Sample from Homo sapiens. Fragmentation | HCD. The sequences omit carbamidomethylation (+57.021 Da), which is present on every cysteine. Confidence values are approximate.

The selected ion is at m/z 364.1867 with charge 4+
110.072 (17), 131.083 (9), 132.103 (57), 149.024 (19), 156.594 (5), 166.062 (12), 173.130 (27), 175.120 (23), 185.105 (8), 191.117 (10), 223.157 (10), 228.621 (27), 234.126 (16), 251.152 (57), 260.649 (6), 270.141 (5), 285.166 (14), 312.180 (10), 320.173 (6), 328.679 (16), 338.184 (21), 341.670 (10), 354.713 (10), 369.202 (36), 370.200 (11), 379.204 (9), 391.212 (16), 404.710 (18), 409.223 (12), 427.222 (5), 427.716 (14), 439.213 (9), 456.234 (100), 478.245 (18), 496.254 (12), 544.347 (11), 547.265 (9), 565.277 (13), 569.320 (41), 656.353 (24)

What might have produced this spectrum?
LHSASSNTSLSGHR
Match confidence: confident, 99%

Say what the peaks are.
- H immonium, 110.07
- y2(2+), 156.59
- y1, 175.12
- y3(2+), 185.11
- a2, 223.16
- y4(2+), 228.62
- b2, 251.15
- y5(2+), 285.17
- y2, 312.18
- b3-H2O, 320.17
- y6(2+), 328.68
- b3, 338.18
- y3, 369.20
- y7-H2O(2+), 370.20
- y7(2+), 379.20
- b4-H2O, 391.21
- b4, 409.22
- y8-H2O(2+), 427.22
- y8-NH3(2+), 427.72
- y4, 456.23
- b5-H2O, 478.25
- b5, 496.25
- b6-H2O, 565.28
- y5, 569.32
- y6, 656.35

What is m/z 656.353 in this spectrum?
Ion y6 is the peak at m/z 656.353: the last 6 residues (SLSGHR), charge 1+.

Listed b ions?
b2, b3, b4 and b5.

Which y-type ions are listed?
y1, y2, y3, y4, y5, y6 and y7.

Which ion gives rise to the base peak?
m/z: 456.234 | Ion: y4 | Description: the last 4 residues (SGHR), charge 1+